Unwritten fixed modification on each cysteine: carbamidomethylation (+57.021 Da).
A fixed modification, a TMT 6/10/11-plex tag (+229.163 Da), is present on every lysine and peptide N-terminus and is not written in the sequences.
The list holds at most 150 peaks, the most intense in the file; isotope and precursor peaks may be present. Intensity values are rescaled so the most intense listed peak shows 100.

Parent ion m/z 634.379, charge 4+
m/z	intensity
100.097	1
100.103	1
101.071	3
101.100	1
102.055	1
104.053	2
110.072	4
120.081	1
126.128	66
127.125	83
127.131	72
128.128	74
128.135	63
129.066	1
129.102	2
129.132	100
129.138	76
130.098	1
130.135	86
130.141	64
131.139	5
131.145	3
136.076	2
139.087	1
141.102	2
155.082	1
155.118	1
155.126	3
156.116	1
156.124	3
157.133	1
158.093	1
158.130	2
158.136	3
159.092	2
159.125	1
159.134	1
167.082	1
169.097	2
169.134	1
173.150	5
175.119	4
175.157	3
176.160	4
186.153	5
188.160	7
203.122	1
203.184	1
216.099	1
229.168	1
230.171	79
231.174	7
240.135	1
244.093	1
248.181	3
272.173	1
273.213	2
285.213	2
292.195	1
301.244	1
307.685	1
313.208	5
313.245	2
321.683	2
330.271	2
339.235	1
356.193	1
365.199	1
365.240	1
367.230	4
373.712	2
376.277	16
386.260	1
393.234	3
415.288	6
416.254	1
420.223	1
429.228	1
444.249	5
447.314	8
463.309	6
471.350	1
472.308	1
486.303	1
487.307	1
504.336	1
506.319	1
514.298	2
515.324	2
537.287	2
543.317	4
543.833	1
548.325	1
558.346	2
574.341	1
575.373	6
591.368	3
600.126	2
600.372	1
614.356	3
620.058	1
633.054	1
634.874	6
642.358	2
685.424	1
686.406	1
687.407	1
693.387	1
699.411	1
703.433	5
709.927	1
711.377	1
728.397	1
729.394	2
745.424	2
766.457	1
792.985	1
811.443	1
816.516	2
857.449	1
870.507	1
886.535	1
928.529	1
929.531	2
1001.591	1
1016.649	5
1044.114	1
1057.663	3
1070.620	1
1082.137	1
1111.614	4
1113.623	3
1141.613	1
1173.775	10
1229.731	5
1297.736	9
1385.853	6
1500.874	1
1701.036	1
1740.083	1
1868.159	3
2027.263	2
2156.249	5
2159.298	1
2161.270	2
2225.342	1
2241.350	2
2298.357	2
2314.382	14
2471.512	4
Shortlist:
* M[Oxidation]MVANKPDKIQQAK - moderate, 70%
* MM[Oxidation]VANKPDKIQQAK - very weak, 25%
Species: Homo sapiens
Neutral mass: 2533.487 Da
Peaks accounted for for the leading candidate:
immonium Q 101.071
immonium M 104.053
tag reporter 126.128
tag reporter 127.125
tag reporter 127.131
tag reporter 128.128
tag reporter 128.135
tag reporter 129.132
tag reporter 129.138
tag reporter 130.135
tag reporter 130.141
tag reporter 131.139
tag reporter 131.145
intact tag 230.171
intact tag isotope 231.174
y1 376.277
b2-CH4SO 444.249
y2 447.314
b3-CH4SO 543.317
y3-NH3 558.346
y3 575.373
b4-CH4SO 614.356
y4-H2O 685.424
y4-NH3 686.406
y4 703.433
b5-CH4SO 728.397
y5 816.516
y6 1173.775
b8-CH4SO 1297.736
y8 1385.853
y12 2027.263

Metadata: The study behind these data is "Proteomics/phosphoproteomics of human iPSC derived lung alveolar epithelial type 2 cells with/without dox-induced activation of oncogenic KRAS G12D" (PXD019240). This one is from Homo sapiens. Human iPSC-derived alveolar epithelial type 2 cells (iAEC2s) engineered with a doxycycline-inducible oncogenic KRAS G12D cassette were used to model the earliest events of lung adenocarcinoma initiation. Dox-exposed and vehicle-exposed cells were compared by TMT-labelled deep proteomics and phosphoproteomics; all eight samples were pooled in one TMT set, so every run holds both conditions. Sample conditions: strain: iPSC line with NKX2-1 GFP and SFTPC tdTomato reporters; material: iPSC-derived alveolar epithelial type 2 cells; genotype: doxycycline-inducible KRAS G12D in AAVS1; extract: whole proteome; tmt mix: doxycycline vs vehicle. Digestion was done with trypsin. The instrument in this experiment was Q Exactive HF-X. Fragment peaks have been charge-reduced to 1+ wherever their charge could be determined.